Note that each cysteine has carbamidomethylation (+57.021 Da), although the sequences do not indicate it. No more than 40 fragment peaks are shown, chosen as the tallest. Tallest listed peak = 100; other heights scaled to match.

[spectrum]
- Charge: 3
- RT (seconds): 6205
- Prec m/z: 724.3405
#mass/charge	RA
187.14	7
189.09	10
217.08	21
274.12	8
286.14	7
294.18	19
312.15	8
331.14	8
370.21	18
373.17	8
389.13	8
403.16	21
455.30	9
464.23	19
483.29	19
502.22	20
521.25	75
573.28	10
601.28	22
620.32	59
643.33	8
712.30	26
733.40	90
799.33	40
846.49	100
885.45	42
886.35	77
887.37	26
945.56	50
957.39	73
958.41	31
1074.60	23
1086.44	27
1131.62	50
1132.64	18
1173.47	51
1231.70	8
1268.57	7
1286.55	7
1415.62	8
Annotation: y2 294.18 | y5 712.30 | y6 799.33 | y7 886.35 | y8 957.39 | y9 1086.44 | y10 1173.47 | y11 1286.55 | y12 1415.62 | b4 370.21 | b5 483.29 | b6 643.33 | b8 885.45 | a5 455.30 | int GIC 331.14 | int CLE 403.16
Suggested sequence: LAQGICLELSEASSCEEFK [99%]
Modified residues: only the fixed ones
Calculated monoisotopic mass: 2169.9922 Da
Precursor error: +3.4 ppm
Protein: Hematopoietic progenitor cell antigen CD34 (Cd34, Q64314)
Position in protein: 182-200
Organism: Mus musculus
Neutral mass: 2170.000 Da
Order not shown by the fragments: L1-G4, C15-E17, F18-K19
Another precursor seems to contribute: SDIGEVILVGGMTR/2 at m/z 723.89, with b4 373.17 | y4 464.23 | b5 502.22 | y5 521.25 | b6 601.28 | y6 620.32 | y7 733.40 | y8 846.49 | y9 945.56 | y10 1074.60 | y11 1131.62

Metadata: The material is from Mus musculus. Sample conditions: strain: CT26; tumor type: colorectal cancer; extract: membrane-enriched fraction. Proteins were proteolysed with trypsin. Data were collected with HCD fragmentation on Q Exactive.